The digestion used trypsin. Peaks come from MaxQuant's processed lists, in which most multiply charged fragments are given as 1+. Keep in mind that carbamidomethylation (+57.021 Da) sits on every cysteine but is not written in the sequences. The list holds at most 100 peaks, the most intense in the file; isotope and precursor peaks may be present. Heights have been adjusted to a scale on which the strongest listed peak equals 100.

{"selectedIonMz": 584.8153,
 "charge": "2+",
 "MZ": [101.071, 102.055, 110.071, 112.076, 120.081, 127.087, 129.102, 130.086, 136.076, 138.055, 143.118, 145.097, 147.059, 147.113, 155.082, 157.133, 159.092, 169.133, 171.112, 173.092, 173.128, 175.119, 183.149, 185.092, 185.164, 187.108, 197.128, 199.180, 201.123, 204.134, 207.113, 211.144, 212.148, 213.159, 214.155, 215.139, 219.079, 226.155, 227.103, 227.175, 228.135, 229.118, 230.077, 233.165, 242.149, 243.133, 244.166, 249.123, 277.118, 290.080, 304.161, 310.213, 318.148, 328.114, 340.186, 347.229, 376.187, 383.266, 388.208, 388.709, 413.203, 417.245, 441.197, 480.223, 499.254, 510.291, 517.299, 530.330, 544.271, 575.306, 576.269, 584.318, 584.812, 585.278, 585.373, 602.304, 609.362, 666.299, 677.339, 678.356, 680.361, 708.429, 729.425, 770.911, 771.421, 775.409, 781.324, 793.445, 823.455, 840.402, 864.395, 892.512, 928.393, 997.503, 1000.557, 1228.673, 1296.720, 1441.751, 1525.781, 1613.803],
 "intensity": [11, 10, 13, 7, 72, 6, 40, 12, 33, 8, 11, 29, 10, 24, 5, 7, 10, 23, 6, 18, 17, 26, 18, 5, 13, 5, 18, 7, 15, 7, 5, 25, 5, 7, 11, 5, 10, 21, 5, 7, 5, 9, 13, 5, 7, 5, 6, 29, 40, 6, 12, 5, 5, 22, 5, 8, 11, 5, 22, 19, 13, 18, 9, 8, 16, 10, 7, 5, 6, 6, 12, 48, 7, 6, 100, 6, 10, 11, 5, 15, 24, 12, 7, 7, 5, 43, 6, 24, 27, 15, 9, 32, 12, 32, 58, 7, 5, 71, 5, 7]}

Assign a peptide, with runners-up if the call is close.
FEVLYGDVVK
Confidence: 99%

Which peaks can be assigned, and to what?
[(102.055, "immonium E"), (120.081, "immonium F"), (129.102, "y1-H2O"), (130.086, "y1-NH3"), (136.076, "immonium Y"), (147.113, "y1"), (249.123, "a2"), (277.118, "b2"), (376.187, "b3"), (517.299, "y5"), (584.812, "prec^2"), (680.361, "y6"), (793.445, "y7"), (892.512, "y8")]

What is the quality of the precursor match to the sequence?
Error in ppm: -1.3 (calculated m/z 584.8161).

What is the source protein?
DNA-directed RNA polymerase III subunit RPC5-like (LOC104240830, A0A1U7XPN1, Nicotiana sylvestris), residues 463 to 472; number of other genes with the same peptide: 3.

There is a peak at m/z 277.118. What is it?
At m/z 277.118: b2, corresponding to the first 2 residues (FE), charge 1+.